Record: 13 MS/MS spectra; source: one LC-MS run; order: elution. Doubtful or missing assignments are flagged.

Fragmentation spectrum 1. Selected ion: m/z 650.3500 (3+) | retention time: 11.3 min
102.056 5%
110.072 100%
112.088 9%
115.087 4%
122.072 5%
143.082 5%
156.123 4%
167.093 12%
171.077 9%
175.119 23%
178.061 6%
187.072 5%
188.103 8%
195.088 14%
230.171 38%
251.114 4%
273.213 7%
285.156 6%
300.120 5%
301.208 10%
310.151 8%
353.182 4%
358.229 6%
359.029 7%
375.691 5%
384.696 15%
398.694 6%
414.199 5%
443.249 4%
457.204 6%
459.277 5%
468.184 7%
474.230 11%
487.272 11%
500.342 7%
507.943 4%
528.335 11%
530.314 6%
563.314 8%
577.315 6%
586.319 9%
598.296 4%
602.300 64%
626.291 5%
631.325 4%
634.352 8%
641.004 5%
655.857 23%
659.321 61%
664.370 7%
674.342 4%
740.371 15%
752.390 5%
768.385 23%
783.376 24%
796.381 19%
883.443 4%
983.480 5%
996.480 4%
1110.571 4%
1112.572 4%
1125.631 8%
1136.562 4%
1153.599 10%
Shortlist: not identified

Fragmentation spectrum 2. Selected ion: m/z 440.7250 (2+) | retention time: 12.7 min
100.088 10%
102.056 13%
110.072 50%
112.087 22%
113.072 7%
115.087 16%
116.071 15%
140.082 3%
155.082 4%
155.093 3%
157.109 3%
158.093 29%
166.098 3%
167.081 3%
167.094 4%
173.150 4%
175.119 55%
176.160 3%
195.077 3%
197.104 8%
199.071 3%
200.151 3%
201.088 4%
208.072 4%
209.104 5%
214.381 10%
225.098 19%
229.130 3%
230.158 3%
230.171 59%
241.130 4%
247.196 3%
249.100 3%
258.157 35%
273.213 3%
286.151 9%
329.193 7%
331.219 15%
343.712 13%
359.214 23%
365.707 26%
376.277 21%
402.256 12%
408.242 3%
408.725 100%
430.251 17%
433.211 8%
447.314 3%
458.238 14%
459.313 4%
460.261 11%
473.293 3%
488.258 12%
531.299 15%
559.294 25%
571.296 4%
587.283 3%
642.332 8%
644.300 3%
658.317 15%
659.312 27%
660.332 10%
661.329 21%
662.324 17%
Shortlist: not identified

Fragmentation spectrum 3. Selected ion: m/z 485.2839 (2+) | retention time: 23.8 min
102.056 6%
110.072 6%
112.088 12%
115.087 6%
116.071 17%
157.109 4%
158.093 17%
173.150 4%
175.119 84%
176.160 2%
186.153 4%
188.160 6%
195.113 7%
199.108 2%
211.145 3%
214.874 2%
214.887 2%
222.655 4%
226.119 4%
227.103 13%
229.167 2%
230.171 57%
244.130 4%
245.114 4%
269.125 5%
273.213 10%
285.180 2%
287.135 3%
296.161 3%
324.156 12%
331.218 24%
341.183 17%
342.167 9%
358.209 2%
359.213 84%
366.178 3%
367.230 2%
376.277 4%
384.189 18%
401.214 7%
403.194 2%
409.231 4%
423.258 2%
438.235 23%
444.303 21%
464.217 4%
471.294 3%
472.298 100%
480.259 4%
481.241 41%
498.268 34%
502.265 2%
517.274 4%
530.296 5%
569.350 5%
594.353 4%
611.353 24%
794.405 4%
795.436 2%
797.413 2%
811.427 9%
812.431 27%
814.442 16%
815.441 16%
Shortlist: unidentified

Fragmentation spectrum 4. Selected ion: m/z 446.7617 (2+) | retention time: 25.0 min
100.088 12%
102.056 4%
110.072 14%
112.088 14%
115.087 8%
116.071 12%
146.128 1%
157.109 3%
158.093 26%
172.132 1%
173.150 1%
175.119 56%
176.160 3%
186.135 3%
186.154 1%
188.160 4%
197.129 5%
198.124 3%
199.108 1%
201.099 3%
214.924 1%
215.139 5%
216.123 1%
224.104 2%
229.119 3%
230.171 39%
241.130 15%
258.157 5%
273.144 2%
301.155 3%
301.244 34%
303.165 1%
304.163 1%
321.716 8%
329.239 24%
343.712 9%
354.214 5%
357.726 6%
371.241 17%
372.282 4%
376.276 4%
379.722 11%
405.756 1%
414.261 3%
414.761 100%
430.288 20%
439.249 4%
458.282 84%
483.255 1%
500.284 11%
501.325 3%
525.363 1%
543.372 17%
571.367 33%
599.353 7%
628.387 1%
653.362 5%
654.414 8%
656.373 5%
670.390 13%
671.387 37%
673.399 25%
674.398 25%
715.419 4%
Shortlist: unknown

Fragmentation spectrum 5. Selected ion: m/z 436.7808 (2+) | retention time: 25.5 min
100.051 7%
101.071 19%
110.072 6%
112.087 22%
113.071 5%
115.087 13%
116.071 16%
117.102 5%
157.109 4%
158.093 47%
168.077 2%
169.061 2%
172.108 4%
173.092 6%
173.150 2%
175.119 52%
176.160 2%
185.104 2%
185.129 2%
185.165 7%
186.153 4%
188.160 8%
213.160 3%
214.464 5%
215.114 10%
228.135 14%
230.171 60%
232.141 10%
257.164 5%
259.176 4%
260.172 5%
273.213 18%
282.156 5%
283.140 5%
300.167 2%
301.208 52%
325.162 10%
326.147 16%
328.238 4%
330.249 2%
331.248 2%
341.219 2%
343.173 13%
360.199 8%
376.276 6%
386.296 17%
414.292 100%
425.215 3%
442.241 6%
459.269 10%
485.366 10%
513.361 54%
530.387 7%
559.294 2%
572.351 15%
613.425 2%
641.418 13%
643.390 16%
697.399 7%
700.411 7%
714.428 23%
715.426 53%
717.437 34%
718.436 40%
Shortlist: unknown

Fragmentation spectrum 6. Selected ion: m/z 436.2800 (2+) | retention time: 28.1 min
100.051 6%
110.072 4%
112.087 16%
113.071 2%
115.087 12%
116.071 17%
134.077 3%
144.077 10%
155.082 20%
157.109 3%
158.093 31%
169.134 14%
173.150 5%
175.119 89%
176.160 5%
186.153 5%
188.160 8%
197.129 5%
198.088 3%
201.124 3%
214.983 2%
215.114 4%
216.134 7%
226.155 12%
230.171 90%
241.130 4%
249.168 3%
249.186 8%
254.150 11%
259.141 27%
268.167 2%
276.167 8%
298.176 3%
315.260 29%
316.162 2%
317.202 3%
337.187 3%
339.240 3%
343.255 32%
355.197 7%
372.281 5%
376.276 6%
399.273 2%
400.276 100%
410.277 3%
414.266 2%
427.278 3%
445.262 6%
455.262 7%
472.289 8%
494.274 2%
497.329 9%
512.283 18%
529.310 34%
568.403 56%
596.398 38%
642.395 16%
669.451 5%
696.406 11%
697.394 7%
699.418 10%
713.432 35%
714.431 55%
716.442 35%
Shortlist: unknown

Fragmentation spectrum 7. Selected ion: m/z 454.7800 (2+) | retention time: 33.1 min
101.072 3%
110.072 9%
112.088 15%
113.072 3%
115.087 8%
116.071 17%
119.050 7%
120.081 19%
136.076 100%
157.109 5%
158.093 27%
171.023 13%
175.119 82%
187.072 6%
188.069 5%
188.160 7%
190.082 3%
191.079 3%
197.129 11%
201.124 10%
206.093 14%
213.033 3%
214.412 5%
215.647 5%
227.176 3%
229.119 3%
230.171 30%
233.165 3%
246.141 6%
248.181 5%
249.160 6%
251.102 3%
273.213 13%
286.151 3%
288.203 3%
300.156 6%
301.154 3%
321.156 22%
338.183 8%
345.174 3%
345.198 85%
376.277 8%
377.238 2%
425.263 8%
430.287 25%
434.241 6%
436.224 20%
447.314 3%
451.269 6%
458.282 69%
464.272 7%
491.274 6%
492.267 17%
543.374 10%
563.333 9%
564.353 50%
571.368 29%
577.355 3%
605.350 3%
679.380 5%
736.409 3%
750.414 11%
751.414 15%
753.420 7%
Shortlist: unassigned

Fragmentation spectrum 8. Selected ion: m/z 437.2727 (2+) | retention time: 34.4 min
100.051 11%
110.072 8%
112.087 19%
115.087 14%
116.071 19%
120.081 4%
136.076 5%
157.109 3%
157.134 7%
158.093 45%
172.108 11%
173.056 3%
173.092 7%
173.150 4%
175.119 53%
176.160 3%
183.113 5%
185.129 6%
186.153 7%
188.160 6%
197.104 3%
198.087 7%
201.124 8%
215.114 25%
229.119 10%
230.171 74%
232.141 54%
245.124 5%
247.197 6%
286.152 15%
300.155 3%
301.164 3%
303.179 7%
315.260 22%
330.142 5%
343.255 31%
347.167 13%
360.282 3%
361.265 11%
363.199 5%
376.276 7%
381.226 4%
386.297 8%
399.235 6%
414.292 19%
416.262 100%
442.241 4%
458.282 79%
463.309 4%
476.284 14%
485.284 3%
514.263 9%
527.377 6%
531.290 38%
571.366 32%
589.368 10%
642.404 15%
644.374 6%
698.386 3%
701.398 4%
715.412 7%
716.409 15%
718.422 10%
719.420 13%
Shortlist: unidentified

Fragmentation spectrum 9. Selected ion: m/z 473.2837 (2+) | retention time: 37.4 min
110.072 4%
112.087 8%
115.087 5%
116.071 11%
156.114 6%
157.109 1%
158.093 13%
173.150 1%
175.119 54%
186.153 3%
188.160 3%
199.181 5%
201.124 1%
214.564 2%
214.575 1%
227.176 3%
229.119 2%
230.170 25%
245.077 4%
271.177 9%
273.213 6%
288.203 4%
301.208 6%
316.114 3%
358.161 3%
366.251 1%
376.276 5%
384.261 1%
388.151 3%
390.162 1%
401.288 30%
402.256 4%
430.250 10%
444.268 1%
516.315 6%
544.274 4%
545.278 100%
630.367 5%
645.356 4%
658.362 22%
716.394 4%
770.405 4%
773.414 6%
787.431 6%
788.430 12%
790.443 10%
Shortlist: no confident match

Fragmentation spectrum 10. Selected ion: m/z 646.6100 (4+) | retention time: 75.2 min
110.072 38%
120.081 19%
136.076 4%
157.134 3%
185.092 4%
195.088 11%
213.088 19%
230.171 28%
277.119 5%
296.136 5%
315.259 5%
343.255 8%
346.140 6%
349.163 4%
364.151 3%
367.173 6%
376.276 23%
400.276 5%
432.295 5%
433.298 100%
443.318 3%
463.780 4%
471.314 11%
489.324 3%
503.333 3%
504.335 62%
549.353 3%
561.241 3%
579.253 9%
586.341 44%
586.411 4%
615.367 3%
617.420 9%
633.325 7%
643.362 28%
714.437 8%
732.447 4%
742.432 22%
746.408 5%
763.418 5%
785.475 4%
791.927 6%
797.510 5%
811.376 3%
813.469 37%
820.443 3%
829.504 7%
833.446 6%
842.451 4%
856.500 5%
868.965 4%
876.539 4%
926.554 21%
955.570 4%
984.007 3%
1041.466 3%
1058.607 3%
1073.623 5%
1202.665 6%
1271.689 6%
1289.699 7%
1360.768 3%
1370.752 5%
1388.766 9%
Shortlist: no confident match

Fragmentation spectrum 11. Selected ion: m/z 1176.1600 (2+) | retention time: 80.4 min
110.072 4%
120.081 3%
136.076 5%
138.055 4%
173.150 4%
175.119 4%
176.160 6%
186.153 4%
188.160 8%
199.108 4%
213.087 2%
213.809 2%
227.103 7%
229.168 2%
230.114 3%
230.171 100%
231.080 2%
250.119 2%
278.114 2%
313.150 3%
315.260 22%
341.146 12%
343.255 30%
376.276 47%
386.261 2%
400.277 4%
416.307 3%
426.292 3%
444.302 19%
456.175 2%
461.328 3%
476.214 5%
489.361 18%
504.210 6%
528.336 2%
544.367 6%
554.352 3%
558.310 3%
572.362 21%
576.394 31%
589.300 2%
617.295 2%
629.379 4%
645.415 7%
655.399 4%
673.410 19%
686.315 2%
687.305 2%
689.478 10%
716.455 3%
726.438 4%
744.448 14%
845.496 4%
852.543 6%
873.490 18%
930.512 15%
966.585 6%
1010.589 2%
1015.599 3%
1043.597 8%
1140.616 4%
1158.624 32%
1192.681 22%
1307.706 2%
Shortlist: unidentified

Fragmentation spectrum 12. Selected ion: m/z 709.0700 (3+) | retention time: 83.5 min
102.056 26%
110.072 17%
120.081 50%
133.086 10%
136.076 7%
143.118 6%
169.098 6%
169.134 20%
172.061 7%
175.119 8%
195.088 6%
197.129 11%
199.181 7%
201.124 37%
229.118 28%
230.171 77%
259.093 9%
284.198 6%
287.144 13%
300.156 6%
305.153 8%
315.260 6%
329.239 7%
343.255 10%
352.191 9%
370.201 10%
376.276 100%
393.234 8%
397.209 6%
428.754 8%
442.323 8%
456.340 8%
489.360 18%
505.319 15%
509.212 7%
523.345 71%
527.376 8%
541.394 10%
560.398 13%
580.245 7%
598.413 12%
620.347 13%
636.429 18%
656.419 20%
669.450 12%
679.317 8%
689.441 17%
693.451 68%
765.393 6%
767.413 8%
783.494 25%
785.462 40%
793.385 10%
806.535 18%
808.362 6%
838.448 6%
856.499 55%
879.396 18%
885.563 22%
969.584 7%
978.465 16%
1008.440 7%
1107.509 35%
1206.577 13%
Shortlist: no peptide assigned
Some peaks fit a peptide that may have been co-isolated: [TMT6plex]-IIAEEAIAAGAPVEALK[TMT6plex] (3+), giving 376.276 (y1) | 456.340 (b2) | 489.360 (y2) | 527.376 (b3) | 560.398 (y3) | 656.419 (b4) | 689.441 (y4) | 785.462 (b5) | 856.499 (b6) | 885.563 (y6) | 969.584 (b7)

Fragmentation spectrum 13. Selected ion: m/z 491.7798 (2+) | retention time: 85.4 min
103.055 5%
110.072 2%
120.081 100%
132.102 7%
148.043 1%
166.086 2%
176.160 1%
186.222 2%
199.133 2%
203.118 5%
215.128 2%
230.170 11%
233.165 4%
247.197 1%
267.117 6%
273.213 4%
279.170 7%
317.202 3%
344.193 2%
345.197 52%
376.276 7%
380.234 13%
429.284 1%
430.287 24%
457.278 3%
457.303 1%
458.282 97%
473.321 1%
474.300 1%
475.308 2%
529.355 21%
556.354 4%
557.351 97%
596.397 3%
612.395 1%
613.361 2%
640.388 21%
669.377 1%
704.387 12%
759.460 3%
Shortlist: unidentified

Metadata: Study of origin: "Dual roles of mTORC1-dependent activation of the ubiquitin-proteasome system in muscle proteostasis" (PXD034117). Organism(s): Mus musculus. Sample conditions: material: skeletal muscle. Peptides were produced with trypsin as the protease. Spectra from Q Exactive HF.